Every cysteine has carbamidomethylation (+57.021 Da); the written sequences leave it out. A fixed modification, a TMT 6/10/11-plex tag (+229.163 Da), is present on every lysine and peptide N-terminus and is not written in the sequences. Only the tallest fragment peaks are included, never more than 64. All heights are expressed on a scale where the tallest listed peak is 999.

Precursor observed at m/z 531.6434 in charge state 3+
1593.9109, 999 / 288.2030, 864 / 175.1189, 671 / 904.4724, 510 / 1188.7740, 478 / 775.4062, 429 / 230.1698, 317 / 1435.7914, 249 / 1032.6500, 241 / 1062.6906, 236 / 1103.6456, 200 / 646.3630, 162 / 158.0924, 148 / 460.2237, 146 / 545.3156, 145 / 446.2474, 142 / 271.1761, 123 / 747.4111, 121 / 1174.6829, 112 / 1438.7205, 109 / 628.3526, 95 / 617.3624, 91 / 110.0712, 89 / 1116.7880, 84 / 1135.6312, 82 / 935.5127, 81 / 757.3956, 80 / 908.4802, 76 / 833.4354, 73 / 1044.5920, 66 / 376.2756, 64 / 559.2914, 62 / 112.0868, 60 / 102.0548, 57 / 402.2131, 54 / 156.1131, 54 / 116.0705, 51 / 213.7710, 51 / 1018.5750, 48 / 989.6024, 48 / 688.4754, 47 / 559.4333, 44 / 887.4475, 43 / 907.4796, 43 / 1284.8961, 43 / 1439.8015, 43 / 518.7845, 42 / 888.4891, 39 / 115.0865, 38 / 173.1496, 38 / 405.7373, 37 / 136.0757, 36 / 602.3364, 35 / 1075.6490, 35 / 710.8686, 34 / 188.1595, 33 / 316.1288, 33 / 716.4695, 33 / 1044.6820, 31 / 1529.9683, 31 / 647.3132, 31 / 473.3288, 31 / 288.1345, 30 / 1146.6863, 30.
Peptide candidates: {"KEATTNAPFR": 0.85}
Modifications: only the fixed ones
Molecular formula: C65[13C]8H119N17[15N]2O20
Backbone bonds with an ion: 5 of 9
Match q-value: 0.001
From protein: Leukocyte elastase inhibitor (SERPINB1, P30740)
Protein positions: 177-186
Species: Homo sapiens
Neutral mass: 1591.908 Da
Cleavage: one end was not made by the enzyme
Residues whose order the peaks leave open: K1-E2, A3-T5, P8-F9
Ions assigned: 102.0548 is E immonium | 112.0868 is R-NH3 immonium | 158.0924 is y1-NH3 | 175.1189 is y1 | 230.1698 is cleaved tag | 402.2131 is y3-NH3 | 559.4333 is a1 | 688.4754 is a2 | 716.4695 is b2 | 989.6024 is b5 | 1075.6490 is a6 | 1103.6456 is b6 | 1146.6863 is a7 | 1174.6829 is b7
Probably mixed in: DTVTEILDTK (3+), giving 376.2756 is y1 | 446.2474 is b2 | 545.3156 is b3 | 646.3630 is b4 | 775.4062 is b5 | 888.4891 is b6

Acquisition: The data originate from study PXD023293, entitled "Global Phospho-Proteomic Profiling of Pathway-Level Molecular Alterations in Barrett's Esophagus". The sample was sourced from Homo sapiens. Sample conditions: material: esophageal biopsy; multiplexed: Barrett's esophagus, paired adjacent normal and non-Barrett's control biopsies. The digesting enzyme was trypsin. The peptides were measured on Q Exactive HF-X. These are deconvoluted peaks, so an ion of higher charge, the precursor included, can appear at its 1+ m/z.